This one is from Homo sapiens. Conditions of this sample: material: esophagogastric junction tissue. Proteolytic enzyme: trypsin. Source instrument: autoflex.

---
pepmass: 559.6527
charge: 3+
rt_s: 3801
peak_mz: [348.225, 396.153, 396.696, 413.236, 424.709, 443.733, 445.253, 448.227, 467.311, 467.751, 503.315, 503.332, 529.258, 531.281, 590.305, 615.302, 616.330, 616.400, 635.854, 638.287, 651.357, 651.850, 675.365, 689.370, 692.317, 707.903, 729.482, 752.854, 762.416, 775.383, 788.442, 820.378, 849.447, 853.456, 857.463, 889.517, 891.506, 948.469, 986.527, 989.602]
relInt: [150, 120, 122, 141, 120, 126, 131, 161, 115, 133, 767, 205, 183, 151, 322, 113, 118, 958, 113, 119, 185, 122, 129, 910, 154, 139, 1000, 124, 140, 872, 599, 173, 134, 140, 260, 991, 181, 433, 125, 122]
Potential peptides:
- LQHPNVVC(cam)LLGVVTK	0.99
Modifications: carbamidomethylation on C8 | Chemical formula: C75H129N21O20S | Theoretical neutral mass: 1675.9443 Da | Matched intensity: 57% | Bonds covered: 7 of 14 | Protein match: Tyrosine-protein kinase transmembrane receptor ROR2 (ROR2, Q01974) | Protein positions: 531-545 | Organism: Homo sapiens | Observed mass: 1675.936 Da
Assignments: 729.48: y7, 889.52: y8, 616.40: y6, 689.37: b6, 503.32: y5, 788.44: b7, 948.47: b8, 590.31: b5, 448.23: int(HPNV), 531.28: b9^2, 616.33: b11^2